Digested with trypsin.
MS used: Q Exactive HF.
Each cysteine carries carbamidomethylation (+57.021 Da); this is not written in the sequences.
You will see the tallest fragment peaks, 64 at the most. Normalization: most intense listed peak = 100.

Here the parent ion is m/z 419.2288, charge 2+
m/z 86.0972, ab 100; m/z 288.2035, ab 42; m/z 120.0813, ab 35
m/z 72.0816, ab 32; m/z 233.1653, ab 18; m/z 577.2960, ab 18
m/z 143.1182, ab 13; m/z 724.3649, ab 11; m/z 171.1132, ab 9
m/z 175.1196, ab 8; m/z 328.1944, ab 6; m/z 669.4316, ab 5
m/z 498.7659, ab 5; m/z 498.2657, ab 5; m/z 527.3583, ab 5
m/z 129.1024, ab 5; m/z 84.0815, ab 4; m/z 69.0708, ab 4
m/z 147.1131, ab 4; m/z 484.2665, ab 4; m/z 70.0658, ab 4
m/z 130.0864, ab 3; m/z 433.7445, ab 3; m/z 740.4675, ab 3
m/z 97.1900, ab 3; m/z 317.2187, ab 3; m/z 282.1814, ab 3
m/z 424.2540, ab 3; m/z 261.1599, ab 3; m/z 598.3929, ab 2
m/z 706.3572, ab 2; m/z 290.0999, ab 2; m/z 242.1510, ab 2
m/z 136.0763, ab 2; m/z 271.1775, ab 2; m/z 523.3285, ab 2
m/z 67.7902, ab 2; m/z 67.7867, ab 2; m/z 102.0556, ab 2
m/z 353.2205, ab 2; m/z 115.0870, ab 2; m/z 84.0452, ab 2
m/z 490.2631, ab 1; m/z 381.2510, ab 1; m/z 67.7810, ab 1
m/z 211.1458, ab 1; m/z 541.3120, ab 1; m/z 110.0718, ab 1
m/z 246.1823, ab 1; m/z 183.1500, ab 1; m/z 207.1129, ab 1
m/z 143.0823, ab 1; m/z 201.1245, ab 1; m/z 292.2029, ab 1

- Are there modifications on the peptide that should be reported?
  Nope.

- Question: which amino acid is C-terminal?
  R (arginine).

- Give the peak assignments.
  86.0972 immonium L/I
120.0813 immonium F
175.1196 y1
233.1653 a2
261.1599 b2
271.1775 y2-NH3
288.2035 y2
290.0999 int(SSD)
490.2631 y4
577.2960 y5
706.3572 y6-H2O
724.3649 y6

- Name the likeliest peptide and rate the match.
  * IFSSDIR, 0.90

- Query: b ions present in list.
  b2.